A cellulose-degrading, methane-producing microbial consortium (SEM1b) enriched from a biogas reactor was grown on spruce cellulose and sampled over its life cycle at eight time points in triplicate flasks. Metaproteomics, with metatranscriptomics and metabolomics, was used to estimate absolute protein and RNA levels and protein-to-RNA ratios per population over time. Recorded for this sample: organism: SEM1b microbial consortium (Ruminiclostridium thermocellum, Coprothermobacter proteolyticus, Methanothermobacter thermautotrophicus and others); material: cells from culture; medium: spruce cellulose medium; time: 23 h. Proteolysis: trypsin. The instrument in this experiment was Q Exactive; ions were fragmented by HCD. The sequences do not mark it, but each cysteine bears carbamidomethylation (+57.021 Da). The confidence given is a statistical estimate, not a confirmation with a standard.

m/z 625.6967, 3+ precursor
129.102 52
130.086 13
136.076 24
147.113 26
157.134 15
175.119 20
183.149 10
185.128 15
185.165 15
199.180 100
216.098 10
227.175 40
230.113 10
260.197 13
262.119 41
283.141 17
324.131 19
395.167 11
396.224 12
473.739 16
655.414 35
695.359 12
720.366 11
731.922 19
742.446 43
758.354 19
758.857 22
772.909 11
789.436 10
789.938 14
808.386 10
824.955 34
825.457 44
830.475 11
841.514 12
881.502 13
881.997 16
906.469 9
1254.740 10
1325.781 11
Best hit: ILADHAGLDKVSPGQLIK
Estimated confidence: 99%
PTMs: none; Mass error: +3.0 ppm; Intensity explained: 71%; Backbone bonds with an ion: 13 of 17; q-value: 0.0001; From protein: 3-isopropylmalate dehydratase large subunit (leuC, A3DHI4); Position in protein: 9-26; Taxon: Acetivibrio thermocellus; Stretches of unproven order: G7-L8, P13-L16
Peak identities:
129.102 y_1-H2O+
130.086 y_1-NH3+
147.113 y_1+
157.134 int. LA-CO
185.128 int. LA
199.180 a_2+
227.175 b_2+
260.197 y_2+
283.141 int. PGQ
324.131 int. ADH
395.167 int. ADHA
396.224 b_8++
655.414 y_6+
731.922 y_14++
742.446 y_7+
789.436 y_15++
789.938 y_15++ isotope
824.955 y_16++
825.457 y_16++ isotope
841.514 y_8+
881.502 y_17++
881.997 y_17++ isotope
906.469 b_9+
1254.740 y_12+
1325.781 y_13+